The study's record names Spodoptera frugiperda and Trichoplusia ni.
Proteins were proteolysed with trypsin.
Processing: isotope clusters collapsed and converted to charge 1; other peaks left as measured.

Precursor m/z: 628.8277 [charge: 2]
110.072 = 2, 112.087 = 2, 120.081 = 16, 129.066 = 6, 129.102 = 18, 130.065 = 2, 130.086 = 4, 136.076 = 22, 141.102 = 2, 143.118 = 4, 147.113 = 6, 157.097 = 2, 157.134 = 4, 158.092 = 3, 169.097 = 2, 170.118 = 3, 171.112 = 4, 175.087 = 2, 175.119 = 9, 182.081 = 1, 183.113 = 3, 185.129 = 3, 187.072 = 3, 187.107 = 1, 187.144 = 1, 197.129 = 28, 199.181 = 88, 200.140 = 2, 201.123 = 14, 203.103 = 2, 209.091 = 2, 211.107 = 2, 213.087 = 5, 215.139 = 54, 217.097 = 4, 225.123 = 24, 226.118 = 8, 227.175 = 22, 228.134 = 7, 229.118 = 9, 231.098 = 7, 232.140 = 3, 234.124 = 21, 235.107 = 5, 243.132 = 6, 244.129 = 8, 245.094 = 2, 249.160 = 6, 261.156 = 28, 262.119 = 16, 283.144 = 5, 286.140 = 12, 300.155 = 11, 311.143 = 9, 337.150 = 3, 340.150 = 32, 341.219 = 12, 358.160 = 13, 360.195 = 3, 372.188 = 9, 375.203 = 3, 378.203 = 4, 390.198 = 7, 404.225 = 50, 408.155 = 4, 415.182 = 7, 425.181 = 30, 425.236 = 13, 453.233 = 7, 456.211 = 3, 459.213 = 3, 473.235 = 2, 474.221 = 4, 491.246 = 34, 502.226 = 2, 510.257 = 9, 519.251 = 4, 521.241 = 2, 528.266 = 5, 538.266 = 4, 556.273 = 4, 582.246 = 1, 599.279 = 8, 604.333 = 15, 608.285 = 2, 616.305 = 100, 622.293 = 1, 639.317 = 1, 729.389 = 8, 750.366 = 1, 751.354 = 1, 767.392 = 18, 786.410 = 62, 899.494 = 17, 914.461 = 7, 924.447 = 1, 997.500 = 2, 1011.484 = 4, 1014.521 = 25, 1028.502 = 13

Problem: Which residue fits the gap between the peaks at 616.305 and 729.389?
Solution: Taking the difference yields 113.084, in agreement with leucine or isoleucine (L/I), residue mass 113.084.

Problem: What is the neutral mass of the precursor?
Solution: 1255.641 Da, obtained as 2 × (m/z − 1.00728).

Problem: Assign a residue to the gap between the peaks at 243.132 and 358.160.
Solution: The interval measures 115.028 and matches aspartate (D), residue mass 115.027.

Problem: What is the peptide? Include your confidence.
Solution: {"EIDIGIPDATGR": "99%"}

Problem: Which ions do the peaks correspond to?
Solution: 616.305 y(6), 786.410 y(8), 215.139 a(2), 404.225 y(4), 340.150 b(3)-H2O, 1014.521 y(10), 225.123 b(2)-H2O, 899.494 y(9), 201.123 int. ID-CO, 358.160 b(3), 286.140 int. DIG, 510.257 b(5)-H2O, 175.119 y(1), 229.118 int. ID, 599.279 y(6)-NH3, 729.389 y(7), 453.233 b(4)-H2O, 243.132 b(2), 528.266 b(5), 213.087 int. PD, 171.112 int. IG, 519.251 y(5), 143.118 int. IG-CO, 232.140 y(2), 158.092 y(1)-NH3, 187.072 int. DA, 997.500 y(10)-NH3, 112.087 R-NH3 immonium, 502.226 y(5)-NH3

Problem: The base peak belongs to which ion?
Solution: The ion y(6) accounts for m/z 616.305: the last 6 residues (PDATGR), charge 1+.

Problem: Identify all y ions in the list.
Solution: y1, y2, y4, y5, y6, y7, y8, y9 and y10.